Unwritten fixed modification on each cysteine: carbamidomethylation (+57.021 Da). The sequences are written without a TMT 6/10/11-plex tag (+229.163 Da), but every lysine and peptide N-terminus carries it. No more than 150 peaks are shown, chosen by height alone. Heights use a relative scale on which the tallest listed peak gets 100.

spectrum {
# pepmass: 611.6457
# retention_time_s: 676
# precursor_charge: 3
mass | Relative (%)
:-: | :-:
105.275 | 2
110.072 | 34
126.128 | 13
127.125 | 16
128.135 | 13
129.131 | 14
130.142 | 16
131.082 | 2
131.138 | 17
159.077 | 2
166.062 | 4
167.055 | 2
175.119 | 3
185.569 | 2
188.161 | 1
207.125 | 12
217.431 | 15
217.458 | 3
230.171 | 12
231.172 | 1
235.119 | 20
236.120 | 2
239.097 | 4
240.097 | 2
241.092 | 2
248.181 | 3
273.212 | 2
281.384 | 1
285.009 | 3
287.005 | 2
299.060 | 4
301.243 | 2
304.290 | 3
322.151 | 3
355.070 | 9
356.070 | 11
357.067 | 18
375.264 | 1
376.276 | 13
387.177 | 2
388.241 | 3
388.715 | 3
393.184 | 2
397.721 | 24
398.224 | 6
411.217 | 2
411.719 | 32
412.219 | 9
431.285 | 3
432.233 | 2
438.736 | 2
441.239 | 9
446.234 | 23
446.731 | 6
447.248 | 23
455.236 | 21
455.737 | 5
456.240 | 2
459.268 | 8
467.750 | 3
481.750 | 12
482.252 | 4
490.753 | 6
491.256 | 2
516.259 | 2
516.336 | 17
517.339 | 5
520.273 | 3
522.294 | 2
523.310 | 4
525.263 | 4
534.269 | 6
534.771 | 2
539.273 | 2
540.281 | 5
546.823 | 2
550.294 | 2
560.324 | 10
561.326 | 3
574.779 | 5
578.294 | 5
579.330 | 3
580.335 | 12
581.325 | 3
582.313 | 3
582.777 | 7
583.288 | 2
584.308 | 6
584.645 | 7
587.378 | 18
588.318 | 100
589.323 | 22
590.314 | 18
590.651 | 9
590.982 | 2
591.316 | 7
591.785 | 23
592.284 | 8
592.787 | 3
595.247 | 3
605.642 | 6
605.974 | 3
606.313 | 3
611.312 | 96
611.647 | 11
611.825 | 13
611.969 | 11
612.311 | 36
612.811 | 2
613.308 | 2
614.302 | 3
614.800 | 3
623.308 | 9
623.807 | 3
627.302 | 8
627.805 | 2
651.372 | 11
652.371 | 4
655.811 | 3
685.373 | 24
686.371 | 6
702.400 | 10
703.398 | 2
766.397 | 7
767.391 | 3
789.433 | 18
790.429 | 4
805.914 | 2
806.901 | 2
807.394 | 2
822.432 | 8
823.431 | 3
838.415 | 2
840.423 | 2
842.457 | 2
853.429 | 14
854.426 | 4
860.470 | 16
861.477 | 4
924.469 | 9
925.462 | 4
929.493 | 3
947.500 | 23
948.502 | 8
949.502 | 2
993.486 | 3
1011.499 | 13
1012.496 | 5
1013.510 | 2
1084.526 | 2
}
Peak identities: immonium H at 110.072 | reporter at 126.128 | reporter at 127.125 | reporter at 128.135 | reporter at 129.131 | reporter at 130.142 | int SA-CO at 131.082 | reporter at 131.138 | int SA at 159.077 | int PH-CO at 207.125 | whole tag at 230.171 | whole tag iso1 at 231.172 | int PH at 235.119 | int PH iso1 at 236.120 | int PHS at 322.151 | y1 at 376.276 | b2 at 388.241 | b6^2 at 411.719 | b6^2 iso1 at 412.219 | a3 at 431.285 | b7-H2O^2 at 446.234 | b7-H2O^2 iso1 at 446.731 | b7^2 at 455.236 | b7^2 iso1 at 455.737 | b7^2 iso2 at 456.240 | b8-H2O^2 at 481.750 | b8-H2O^2 iso1 at 482.252 | b8^2 at 490.753 | b8^2 iso1 at 491.256 | y3-CH4SO at 516.336 | y3-CH4SO iso1 at 517.339 | y2 at 523.310 | b9-H2O^2 at 525.263 | b9^2 at 534.269 | b9^2 iso1 at 534.771 | a4 at 560.324 | a4 iso1 at 561.326 | y9^2 at 574.779 | y3 at 580.335 | b10-H2O^2 at 582.777 | b4 at 588.318 | b4 iso1 at 589.323 | precursor-CH4SO^3 at 590.314 | precursor-CH4SO^3 iso1 at 590.651 | precursor-CH4SO^3 iso2 at 590.982 | b10^2 at 591.785 | b10^2 iso1 at 592.284 | b10^2 iso2 at 592.787 | int PHSASD at 595.247 | precursor-H2O^3 at 605.642 | precursor-H2O^3 iso1 at 605.974 | precursor-H2O^3 iso2 at 606.313 | precursor^3 at 611.647 | y10-H2O^2 at 614.302 | y10-NH3^2 at 614.800 | y10^2 at 623.308 | y10^2 iso1 at 623.807 | b11^2 at 627.302 | b11^2 iso1 at 627.805 | y4 at 651.372 | y4 iso1 at 652.371 | b12^2 at 655.811 | b5 at 685.373 | b5 iso1 at 686.371 | y5-CH4SO at 702.400 | y5-CH4SO iso1 at 703.398 | y5 at 766.397 | y6-CH4SO at 789.433 | y6-CH4SO iso1 at 790.429 | b6 at 822.432 | b6 iso1 at 823.431 | y6 at 853.429 | y6 iso1 at 854.426 | y7-CH4SO at 860.470 | y7-CH4SO iso1 at 861.477 | y7 at 924.469 | y8-CH4SO at 947.500 | y8-CH4SO iso1 at 948.502 | y8-CH4SO iso2 at 949.502 | y8-H2O at 993.486 | y8 at 1011.499 | y8 iso1 at 1012.496
Leading candidate: GTAEPHSASDAGM[+15.9949]K
Posterior probability: 99%
PTMs: oxidation on M13 | Elemental formula: C70[13C]8H127N19[15N]2O27S | Intensity explained: 65% | Observed mass: 1831.915 Da | Order taken from the database: G1-T2, A3-E4

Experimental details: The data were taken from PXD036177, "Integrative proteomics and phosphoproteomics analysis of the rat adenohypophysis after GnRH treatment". organism=Rattus norvegicus. The digestion used trypsin. Measured on Q Exactive HF (HCD).